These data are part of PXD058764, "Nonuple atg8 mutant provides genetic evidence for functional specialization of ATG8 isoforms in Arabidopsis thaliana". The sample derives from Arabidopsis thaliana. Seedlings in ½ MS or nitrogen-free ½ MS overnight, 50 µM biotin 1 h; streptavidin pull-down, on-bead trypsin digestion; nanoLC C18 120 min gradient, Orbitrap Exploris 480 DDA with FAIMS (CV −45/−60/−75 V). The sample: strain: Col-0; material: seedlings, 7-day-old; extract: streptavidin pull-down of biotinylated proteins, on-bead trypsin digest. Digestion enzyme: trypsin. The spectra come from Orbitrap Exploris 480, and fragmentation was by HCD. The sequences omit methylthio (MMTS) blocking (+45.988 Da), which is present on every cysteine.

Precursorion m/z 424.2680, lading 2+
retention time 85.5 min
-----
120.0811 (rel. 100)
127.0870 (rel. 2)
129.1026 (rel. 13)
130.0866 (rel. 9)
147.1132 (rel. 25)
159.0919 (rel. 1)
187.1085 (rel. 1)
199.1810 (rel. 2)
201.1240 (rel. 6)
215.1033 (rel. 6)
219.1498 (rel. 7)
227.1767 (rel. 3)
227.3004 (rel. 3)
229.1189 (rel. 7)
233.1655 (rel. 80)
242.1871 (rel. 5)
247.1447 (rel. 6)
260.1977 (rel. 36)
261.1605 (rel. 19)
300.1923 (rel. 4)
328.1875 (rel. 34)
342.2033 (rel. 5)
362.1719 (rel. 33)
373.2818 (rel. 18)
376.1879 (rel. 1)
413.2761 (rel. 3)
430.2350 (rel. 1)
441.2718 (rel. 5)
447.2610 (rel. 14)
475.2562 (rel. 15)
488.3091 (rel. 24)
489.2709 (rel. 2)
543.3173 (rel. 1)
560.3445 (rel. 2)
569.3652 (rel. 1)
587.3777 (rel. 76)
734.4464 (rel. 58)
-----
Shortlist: {"LFVDILK": 0.99}
Modifications: none; Formula: C42H70N8O10; Mass error: -0.1 ppm; Intensity explained: 97%; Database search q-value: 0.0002; Precursor neutral mass: 846.521 Da; Residues the ladder does not order: none
Peak annotations: 120.0811 F immonium, 129.1026 y1-H2O, 130.0866 y1-NH3, 147.1132 y1, 187.1085 int(VD-CO), 199.1810 int(IL-CO), 201.1240 int(DI-CO), 215.1033 int(VD), 219.1498 int(FV-CO), 227.1767 int(IL), 229.1189 int(DI), 233.1655 a2, 242.1871 y2-H2O, 247.1447 int(FV), 260.1977 y2, 261.1605 b2, 328.1875 int(VDI), 342.2033 int(DIL), 362.1719 int(FVD), 373.2818 y3, 441.2718 int(VDIL), 447.2610 a4, 475.2562 b4, 488.3091 y4, 569.3652 y5-H2O, 587.3777 y5, 734.4464 y6